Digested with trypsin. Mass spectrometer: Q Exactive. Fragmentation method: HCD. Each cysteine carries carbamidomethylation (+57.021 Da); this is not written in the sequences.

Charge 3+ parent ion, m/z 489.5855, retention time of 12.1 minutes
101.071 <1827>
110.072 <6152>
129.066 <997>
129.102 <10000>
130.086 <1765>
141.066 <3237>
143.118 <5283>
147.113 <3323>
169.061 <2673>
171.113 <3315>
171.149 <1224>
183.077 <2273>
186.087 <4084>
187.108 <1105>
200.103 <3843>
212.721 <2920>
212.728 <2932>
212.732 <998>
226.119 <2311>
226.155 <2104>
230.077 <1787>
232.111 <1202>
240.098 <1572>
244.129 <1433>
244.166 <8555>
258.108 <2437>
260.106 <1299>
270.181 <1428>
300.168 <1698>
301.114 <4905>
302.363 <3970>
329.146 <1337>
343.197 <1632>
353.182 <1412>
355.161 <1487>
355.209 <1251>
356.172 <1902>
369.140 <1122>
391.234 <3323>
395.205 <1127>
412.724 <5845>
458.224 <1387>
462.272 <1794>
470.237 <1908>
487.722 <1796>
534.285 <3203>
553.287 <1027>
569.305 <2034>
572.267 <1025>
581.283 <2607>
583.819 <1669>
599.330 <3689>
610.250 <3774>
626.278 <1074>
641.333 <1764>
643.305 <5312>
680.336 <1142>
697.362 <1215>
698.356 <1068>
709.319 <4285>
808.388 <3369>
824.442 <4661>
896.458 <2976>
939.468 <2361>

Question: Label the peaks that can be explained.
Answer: y(1) 147.113; y(2) 244.166; y(3) 391.234; y(4) 462.272; y(5) 599.330; y(5)++ 300.168; y(7) 824.442; y(7)++ 412.724; y(8) 939.468; y(8)++ 470.237; y(9)++ 534.285; y(10)++ 583.819; y(11)++ 641.333; y(12)++ 698.356; b(2) 186.087; b(3) 301.114; b(6) 643.305; y(1)-H2O 129.102; y(1)-NH3 130.086; y(2)-H2O 226.155; b(2)-NH3 169.061; b(6)-NH3 626.278; PQ internal 226.119; ND internal 230.077; KD internal 244.129; NDV internal 329.146; DVK internal 343.197; HAF internal 356.172; DVKD internal 458.224; PQHAF internal 581.283; Q immonium 101.071; H immonium 110.072

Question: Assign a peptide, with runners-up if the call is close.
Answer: ANDVKDPQHAFPK
Assignment confidence: confident, 99%

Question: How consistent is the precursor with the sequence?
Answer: Computed m/z 489.5844, giving +2.2 ppm error.

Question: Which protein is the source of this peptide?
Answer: Amino acid permease (JBJ86_08930, A0AAN5PHU7), residues 217 to 229; the same sequence is also encoded elsewhere (other genes: 4).